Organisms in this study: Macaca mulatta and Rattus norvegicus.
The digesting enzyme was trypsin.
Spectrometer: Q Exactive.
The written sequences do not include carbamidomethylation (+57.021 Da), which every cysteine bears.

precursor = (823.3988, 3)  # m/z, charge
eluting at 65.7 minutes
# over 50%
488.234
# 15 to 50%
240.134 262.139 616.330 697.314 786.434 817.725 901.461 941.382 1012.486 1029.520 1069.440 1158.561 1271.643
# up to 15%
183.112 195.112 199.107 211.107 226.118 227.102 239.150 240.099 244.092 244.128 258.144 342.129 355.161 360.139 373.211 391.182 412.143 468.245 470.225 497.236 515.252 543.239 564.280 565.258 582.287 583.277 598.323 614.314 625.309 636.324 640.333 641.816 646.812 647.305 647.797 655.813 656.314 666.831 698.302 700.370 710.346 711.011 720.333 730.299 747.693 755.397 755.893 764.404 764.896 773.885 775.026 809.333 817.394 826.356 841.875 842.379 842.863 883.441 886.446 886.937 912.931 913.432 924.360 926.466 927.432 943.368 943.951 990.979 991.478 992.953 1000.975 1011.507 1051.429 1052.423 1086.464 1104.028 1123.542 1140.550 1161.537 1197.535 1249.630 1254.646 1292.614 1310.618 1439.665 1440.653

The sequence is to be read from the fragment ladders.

With m/z 823.3988 and charge 3+, the precursor has a neutral mass of 2467.175 Da.

y ladder as read from the C-terminus, with water plus a proton (19.018) as the base:
y2 262.139: +243.121 = possibly D + K, or R + S
y3 391.182: +129.043 = E
y4 488.234: +97.052 = P
y5 616.330: +128.096 = K
y7 786.434: +170.104 = possibly A + V, or G + L/I
y8 901.461: +115.027 = D
y9 1029.520: +128.059 = Q
y10 1158.561: +129.041 = E
y11 1271.643: +113.082 = L/I
Last y ion to MH+: 1196.54 = an unresolved gap

We read the b series from the N-terminus, starting from a proton (1.007):
b? 211.107: +210.100 = an unresolved gap
b? 468.245: +257.138 = possibly E + K, or R + T
b? 582.287: +114.042 = N
b? 697.314: +115.027 = D
b? 826.356: +129.042 = E
b? 941.382: +115.026 = D
b? 1069.440: +128.058 = Q
b? 1197.535: +128.095 = K
b? 1310.618: +113.083 = L/I
b? 1439.665: +129.047 = E

Sequence with mass gaps: [210.100][257.138]NDEDQKLEQD[170.104]KPE[243.121]. Leu and Ile weigh the same, so both are written L.

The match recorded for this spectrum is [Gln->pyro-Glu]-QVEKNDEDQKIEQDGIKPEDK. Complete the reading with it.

[Gln->pyro-Glu]-QV accounts for the 210.100 gap (calc. 210.100).
EK accounts for the 257.138 gap (calc. 257.138).
GI accounts for the 170.104 gap (calc. 170.106).
DK accounts for the 243.121 gap (calc. 243.122).
The peptide's calculated mass is 2467.171 Da.

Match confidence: 99%
Marked peaks:
m/z 262.139: y2
m/z 391.182: y3
m/z 488.234: y4
m/z 616.330: y5
m/z 786.434: y7
m/z 901.461: y8
m/z 1029.520: y9
m/z 1158.561: y10
m/z 1271.643: y11
m/z 636.324: y11^2+
m/z 700.370: y12^2+
m/z 764.404: y13^2+
m/z 886.446: y15^2+
m/z 943.951: y16^2+
m/z 1000.975: y17^2+
m/z 710.346: y18^3+
m/z 211.107: b2
m/z 468.245: b4
m/z 582.287: b5
m/z 697.314: b6
m/z 826.356: b7
m/z 941.382: b8
m/z 1069.440: b9
m/z 1197.535: b10
m/z 1310.618: b11
m/z 655.813: b11^2+
m/z 1439.665: b12
m/z 720.333: b12^2+
m/z 841.875: b14^2+
m/z 990.979: b17^2+
m/z 1104.028: b19^2+
m/z 1161.537: b20^2+
m/z 244.128: y2-18
m/z 470.225: y4-18
m/z 598.323: y5-18
m/z 1011.507: y9-18
m/z 1012.486: y9-17
m/z 1140.550: y10-18
m/z 755.397: y13-18^2+
m/z 755.893: y13-17^2+
m/z 564.280: b5-18
m/z 565.258: b5-17
m/z 809.333: b7-17
m/z 924.360: b8-17
m/z 1051.429: b9-18
m/z 1052.423: b9-17
m/z 1292.614: b11-18
m/z 646.812: b11-18^2+
m/z 647.305: b11-17^2+
m/z 183.112: a2
m/z 817.394: prec-18^3+
m/z 817.725: prec-17^3+
m/z 199.107: internal-PE-28
m/z 227.102: internal-PE
m/z 240.134: internal-EK-18
m/z 244.092: internal-DQ
m/z 258.144: internal-EK
m/z 342.129: internal-PED
m/z 656.314: b11^2+ iso1
m/z 842.379: b14^2+ iso1
m/z 991.478: b17^2+ iso1